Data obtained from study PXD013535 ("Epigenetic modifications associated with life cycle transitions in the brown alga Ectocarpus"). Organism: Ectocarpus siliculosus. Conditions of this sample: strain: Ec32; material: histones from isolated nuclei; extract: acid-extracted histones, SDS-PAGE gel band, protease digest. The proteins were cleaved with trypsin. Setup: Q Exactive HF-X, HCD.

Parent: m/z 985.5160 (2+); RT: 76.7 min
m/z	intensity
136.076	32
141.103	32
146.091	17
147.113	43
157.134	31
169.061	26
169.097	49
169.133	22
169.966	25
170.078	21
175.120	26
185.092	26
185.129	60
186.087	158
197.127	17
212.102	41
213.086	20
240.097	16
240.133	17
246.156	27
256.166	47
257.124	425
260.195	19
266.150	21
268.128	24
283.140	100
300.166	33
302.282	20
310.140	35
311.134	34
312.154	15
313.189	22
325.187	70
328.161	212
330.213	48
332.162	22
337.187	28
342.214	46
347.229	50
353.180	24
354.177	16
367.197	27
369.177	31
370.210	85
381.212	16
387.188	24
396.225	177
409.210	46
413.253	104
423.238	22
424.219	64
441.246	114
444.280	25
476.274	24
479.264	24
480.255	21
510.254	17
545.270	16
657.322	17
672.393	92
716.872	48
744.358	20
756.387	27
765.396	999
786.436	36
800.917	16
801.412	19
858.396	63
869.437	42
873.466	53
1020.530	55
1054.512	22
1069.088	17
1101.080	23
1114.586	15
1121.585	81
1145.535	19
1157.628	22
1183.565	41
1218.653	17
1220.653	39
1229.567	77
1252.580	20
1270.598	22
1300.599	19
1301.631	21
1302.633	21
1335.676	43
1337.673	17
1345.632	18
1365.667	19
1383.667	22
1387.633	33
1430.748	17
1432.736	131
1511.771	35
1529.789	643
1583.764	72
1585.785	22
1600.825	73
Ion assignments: y1 (147.113), y2 (260.195), y3 (347.229), y4 (476.274), y6 (672.393), y7 (786.436), y8 (873.466), y9 (1020.530), y10 (1121.585), y11 (1220.653), y12 (1335.676), y13 (1432.736), y13(2+) (716.872), y14 (1529.789), y14(2+) (765.396), y15 (1600.825), y15(2+) (800.917), b2 (186.087), b3 (257.124), b4 (370.210), b5 (441.246), y14-18 (1511.771), y14-18(2+) (756.387), b2-17 (169.061), b3-17 (240.097), b4-17 (353.180), b5-18 (423.238), b5-17 (424.219), a4 (342.214), a5 (413.253), AP-28 internal (141.103), AL-28 internal (157.134), AP internal (169.097), PV-28 internal (169.133), PD-28 internal (185.092), AL internal (185.129), PV internal (197.127), NP internal (212.102), PD internal (213.086), ALA internal (256.166), APP internal (266.150), PPD internal (310.140), PDV internal (312.154), QAL internal (313.189), PPDV internal (409.210), PPDVT internal (510.254), PPDVTF internal (657.322), y15(2+) isotope (801.412)
Candidate peptides: {"GQALAPPDVTFSNPVESLK": "99%"}
Monoisotopic mass: 1969.0157 Da
Precursor mass error: +0.9 ppm
Intensity explained: 69%
Order taken from the database: G1-Q2, P14-V15